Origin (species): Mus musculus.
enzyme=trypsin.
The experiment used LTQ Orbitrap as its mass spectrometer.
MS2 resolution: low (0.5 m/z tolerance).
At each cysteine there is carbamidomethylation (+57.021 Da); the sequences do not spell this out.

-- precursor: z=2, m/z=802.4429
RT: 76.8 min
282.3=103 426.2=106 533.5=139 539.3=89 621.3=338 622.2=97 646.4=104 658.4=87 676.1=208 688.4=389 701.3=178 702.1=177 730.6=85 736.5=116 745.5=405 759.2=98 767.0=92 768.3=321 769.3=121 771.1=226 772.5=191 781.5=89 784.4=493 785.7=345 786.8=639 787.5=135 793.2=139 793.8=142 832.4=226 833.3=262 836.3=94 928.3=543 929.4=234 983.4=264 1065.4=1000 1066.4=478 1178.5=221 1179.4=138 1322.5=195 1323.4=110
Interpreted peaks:
- 621.3: y5
- 768.3: y6 +F
- 928.3: y7 +C
- 1065.4: y8 +H
- 533.5: y8^2
- 1178.5: y9 +L
- 646.4: y10^2 +L
- 767.0: y12^2 +LQ
- 426.2: b4
- 539.3: b5 +L
- 676.1: b6 +H
- 836.3: b7 +C
- 983.4: b8 +F
- 1322.5: b11 +PLE
- 701.3: y11-H2O^2
- 793.2: precursor-H2O^2
- 622.2: y5 13C
- 769.3: y6 13C
- 929.4: y7 13C
- 1066.4: y8 13C
- 1179.4: y9 13C
- 1323.4: b11 13C
Candidate: ALQLLHCFPLETR(+6)
Assignment confidence: almost certain, 99%
Alternatives: n/a
Molecular formula: C66[13C]6H116N20O19S
Theoretical neutral mass: 1602.8648 Da
Mass error: +4.0 ppm
From protein: Ubiquitin-like modifier-activating enzyme 6 (Uba6, Q8C7R4)
Precursor neutral mass: 1602.871 Da